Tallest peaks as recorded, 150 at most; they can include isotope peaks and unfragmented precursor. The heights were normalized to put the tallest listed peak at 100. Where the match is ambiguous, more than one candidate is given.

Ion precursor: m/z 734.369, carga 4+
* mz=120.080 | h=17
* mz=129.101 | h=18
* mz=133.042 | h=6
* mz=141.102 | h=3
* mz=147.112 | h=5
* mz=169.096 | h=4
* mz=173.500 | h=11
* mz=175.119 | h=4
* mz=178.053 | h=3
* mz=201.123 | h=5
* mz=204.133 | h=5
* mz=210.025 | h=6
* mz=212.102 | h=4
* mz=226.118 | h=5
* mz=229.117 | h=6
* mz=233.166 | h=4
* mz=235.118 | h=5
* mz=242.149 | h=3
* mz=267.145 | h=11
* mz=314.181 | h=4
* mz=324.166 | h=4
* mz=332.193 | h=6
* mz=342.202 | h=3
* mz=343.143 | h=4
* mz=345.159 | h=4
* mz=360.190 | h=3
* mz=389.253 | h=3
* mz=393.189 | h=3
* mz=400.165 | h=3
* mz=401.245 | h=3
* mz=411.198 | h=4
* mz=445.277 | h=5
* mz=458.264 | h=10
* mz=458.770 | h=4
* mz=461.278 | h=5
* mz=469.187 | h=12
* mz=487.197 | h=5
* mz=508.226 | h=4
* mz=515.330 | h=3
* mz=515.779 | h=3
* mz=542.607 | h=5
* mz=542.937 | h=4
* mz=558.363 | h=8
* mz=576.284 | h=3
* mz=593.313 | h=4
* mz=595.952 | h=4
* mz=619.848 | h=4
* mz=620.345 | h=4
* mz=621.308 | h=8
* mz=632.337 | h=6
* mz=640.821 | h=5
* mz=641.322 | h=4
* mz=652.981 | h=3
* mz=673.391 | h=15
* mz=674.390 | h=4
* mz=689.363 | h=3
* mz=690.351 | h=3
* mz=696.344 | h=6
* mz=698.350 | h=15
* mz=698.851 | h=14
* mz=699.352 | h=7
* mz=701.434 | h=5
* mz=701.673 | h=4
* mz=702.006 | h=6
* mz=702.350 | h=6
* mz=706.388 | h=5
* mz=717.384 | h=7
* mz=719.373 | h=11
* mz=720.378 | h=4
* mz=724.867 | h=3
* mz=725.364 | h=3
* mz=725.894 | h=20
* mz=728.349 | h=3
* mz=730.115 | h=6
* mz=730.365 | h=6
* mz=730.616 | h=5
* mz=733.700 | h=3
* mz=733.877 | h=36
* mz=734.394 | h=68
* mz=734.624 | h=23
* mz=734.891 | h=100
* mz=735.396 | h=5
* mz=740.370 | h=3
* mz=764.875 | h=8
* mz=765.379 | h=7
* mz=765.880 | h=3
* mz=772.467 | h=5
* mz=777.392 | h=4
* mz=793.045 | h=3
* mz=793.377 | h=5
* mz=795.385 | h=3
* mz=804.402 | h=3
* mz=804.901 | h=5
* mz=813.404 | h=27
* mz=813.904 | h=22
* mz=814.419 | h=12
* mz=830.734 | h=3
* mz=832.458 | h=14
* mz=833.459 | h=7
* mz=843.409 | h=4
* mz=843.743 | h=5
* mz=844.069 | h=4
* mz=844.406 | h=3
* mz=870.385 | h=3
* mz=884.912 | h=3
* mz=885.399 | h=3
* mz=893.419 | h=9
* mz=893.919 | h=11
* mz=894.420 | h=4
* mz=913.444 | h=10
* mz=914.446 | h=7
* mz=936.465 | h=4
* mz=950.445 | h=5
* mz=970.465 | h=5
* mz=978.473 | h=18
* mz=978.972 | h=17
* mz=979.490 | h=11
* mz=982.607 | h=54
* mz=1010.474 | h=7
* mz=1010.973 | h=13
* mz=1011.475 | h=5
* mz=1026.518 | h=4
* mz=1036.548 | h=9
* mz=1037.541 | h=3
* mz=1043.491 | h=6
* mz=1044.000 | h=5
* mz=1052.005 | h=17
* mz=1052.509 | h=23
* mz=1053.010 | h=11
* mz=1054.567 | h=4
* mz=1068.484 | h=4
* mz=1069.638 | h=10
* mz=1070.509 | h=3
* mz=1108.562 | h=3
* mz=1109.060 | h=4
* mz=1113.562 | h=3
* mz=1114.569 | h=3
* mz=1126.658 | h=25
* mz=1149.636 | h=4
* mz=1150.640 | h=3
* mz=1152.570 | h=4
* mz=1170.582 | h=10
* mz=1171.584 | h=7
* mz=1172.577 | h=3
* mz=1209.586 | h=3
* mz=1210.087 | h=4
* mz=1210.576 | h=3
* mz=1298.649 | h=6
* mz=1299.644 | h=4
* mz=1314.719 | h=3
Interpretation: KFIQDSIFGLC[+57.0215]PHMTEDNKDLIQGK
Estimated probability: 0.99
Other possibilities: none
Chemical formula: C129H204N34O40S2
Calculated mass: 2933.4415 Da
Explained intensity: 39%
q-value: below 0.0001
From protein: Protein disulfide-isomerase A3 (Pdia3, P27773)
Residues: 234-258
Taxon: Mus musculus
Residues whose order the peaks leave open: K1-I3, M14-E16
Identified fragments: y14 2+ (813.404); y18 2+ iso1 (1052.509); y14 2+ iso1 (813.904); y17 2+ (978.473); y1-H2O (129.101); y18 2+ (1052.005); y17 2+ iso1 (978.972); imm F (120.080); y6 (673.391); b7 (832.458); b17 2+ iso1 (1010.973); b6 (719.373); y18 2+ iso2 (1053.010); y15 2+ iso1 (893.919); y8 2+ (458.264); b9 (1036.548); y15 2+ (893.419); y13 2+ (764.875); y5 (558.363); b7 iso1 (833.459); b17 2+ (1010.474); y13 2+ iso1 (765.379); b6-NH3 (702.350); y3 (332.193); imm C(cam) (133.042); b5 (632.337); y18 3+ iso1 (702.006); y18-NH3 2+ (1043.491); precursor-NH3 4+ iso1 (730.365); y12 2+ (696.344); precursor-NH3 4+ (730.115); b17 2+ iso2 (1011.475); b20 3+ iso1 (793.377); y4 (445.277); y2 (204.133); y18-NH3 2+ iso1 (1044.000); y1 (147.112); y14 3+ (542.607); y14-NH3 2+ (804.901); precursor-NH3 4+ iso2 (730.616); b10 (1149.636); y19 2+ iso1 (1109.060); y8 2+ iso1 (458.770); y21 2+ iso1 (1210.087); b6 iso1 (720.378); y6 iso1 (674.390); y18 3+ (701.673); y14 3+ iso1 (542.937); y15 2+ iso2 (894.420); y15 3+ (595.952); y3-H2O (314.181); internal-DLI (342.202); y19 2+ (1108.562); y15-NH3 2+ (884.912); b10 iso1 (1150.640); b3 (389.253); b21 3+ (830.734); y13 2+ iso2 (765.880); y9 2+ (515.779); y14-H2O 2+ (804.402); b6 2+ (360.190); y7 2+ (401.245); b20 3+ (793.045); y21 2+ (1209.586)

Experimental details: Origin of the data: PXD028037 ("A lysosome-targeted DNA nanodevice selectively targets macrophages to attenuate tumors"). The analysed material came from Mus musculus. Protein digestion was performed with trypsin. Fragmentation by HCD; spectra measured on Orbitrap Fusion Lumos.